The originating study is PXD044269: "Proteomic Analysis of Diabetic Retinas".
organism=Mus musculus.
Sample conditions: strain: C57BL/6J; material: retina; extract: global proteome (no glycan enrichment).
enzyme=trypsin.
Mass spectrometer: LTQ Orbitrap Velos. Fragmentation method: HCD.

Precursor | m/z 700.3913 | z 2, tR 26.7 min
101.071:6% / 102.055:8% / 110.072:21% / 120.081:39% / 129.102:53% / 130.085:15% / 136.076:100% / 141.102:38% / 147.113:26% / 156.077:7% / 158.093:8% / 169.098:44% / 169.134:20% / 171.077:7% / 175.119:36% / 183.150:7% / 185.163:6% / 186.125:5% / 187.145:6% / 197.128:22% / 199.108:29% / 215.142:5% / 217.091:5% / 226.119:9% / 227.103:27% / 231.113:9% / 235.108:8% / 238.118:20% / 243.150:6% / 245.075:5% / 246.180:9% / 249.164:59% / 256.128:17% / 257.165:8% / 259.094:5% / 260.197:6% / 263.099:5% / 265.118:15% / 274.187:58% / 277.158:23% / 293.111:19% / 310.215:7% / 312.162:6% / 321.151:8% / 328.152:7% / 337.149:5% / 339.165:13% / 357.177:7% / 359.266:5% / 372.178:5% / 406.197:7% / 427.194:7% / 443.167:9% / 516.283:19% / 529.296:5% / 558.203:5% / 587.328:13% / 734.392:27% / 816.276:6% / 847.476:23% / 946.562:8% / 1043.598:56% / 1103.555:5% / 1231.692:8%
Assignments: {"175.119": "y1", "274.187": "y2", "516.283": "y5", "587.328": "y6", "734.392": "y7", "847.476": "y8", "946.562": "y9", "1043.598": "y10", "1231.692": "y12", "169.098": "b2", "256.128": "b3", "357.177": "b4", "158.093": "y1-NH3", "257.165": "y2-NH3", "238.118": "b3-H2O", "339.165": "b4-H2O", "141.102": "a2", "169.134": "int PV-CO", "197.128": "int PV", "199.108": "int TP", "310.215": "int PVI", "101.071": "imm. Q", "120.081": "imm. F"}
Top candidate: PASTPVIFAGGQVR (prob. 99%)
Elemental formula: C63H102N18O18
Theoretical neutral mass: 1398.7619 Da